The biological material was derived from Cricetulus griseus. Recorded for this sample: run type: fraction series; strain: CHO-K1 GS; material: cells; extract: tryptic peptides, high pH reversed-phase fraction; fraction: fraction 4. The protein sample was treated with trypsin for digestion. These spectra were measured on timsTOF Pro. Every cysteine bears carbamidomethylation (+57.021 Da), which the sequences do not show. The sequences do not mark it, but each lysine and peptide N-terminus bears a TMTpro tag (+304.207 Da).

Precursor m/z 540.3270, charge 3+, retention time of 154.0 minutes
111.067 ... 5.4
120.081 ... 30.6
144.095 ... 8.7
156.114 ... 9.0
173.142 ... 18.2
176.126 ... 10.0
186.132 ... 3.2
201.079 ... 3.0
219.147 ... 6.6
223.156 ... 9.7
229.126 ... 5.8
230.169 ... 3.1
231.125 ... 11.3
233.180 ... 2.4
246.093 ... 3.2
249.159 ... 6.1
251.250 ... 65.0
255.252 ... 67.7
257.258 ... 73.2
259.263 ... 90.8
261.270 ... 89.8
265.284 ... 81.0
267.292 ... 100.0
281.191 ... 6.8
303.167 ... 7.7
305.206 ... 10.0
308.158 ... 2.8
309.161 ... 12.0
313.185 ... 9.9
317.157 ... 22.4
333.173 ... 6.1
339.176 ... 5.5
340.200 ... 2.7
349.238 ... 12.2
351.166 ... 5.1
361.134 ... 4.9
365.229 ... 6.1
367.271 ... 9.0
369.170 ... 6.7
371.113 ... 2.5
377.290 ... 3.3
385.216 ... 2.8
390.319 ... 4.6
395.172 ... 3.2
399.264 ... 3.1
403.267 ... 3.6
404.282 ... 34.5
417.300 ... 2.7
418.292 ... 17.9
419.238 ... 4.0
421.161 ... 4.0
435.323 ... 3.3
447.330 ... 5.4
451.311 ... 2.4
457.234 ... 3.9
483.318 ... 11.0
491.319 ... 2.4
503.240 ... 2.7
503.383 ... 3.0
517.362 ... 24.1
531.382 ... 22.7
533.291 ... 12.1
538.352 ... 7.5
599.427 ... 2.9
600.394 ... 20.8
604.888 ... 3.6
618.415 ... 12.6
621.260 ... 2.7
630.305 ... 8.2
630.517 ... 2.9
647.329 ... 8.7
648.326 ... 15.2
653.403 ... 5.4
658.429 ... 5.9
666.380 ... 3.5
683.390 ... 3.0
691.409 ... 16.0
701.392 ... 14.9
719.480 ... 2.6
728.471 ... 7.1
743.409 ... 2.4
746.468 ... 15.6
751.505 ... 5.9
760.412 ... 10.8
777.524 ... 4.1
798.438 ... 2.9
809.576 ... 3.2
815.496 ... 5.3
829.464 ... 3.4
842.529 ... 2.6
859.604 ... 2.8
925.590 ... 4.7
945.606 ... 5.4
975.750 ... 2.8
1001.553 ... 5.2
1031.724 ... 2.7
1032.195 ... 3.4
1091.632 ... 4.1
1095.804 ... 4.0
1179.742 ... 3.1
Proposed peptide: VLTQLINMNLR
Assignment confidence: 90%
PTMs: only the fixed ones
Elemental formula: C65[13C]7H128N18[15N]2O19S
Calculated monoisotopic mass: 1617.9561 Da
Mass error: +1.9 ppm
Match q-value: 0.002
Measured neutral mass: 1617.959 Da
Specificity: one end was not made by the enzyme
Order not fixed by the main ion series: M8-R11
Peaks accounted for: [(385.22, "y3-17"), (404.28, "b1"), (517.36, "b2"), (533.29, "y4"), (618.42, "b3"), (630.31, "y5-17"), (647.33, "y5"), (728.47, "b4-18"), (746.47, "b4"), (760.41, "y6"), (842.53, "b5-17"), (1001.55, "y8")]